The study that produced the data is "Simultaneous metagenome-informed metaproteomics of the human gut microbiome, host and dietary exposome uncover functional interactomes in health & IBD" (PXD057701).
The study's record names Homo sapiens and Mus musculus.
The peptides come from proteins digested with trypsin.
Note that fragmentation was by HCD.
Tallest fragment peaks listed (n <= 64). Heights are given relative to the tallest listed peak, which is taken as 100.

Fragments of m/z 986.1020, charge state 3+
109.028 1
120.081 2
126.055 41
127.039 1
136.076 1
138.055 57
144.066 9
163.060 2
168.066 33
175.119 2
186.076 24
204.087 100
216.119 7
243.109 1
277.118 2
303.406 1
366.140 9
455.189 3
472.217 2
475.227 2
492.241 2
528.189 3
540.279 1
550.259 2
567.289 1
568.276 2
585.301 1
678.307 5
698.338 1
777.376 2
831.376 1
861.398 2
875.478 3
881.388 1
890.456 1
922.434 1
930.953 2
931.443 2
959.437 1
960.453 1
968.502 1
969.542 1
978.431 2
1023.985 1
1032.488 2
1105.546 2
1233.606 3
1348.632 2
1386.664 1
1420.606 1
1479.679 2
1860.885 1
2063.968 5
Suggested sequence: GTAGNALMDGASQLVGEN[Glycan:HexNAc3Hex3]R (0.90)
Mods: an N-glycan of composition HexNAc3Hex3 on N18
Elemental formula: C116H194N28O59S
Monoisotopic mass: 2955.2762 Da
Mass error: +2.7 ppm
Backbone bonds with an ion: 5 of 18
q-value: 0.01
Protein match: Fibrinogen beta chain (Fgb, Q8K0E8)
Position in protein: 367-385
Species: Mus musculus
Observed mass: 2955.284 Da
Order taken from the database: G1-A6, M8-D9, G10-V15, G16-N18
What each peak is: 175.119: y1 | 475.227: y4 | 472.217: b6 | 585.301: b7 | 831.376: b9 | 1386.664: b15 | 455.189: b6-NH3 | 567.289: b7-H2O | 568.276: b7-NH3 | 698.338: b8-H2O | 138.055: oxonium HexNAc fragment | 144.066: oxonium HexNAc fragment | 168.066: oxonium HexNAc-2H2O | 186.076: oxonium HexNAc-H2O | 204.087: oxonium HexNAc | 366.140: oxonium HexHexNAc | 528.189: oxonium Hex2HexNAc | 930.953: Y0++ | 1032.488: Y1++ | 1860.885: Y0 | 2063.968: Y1 | 243.109: internal-AGN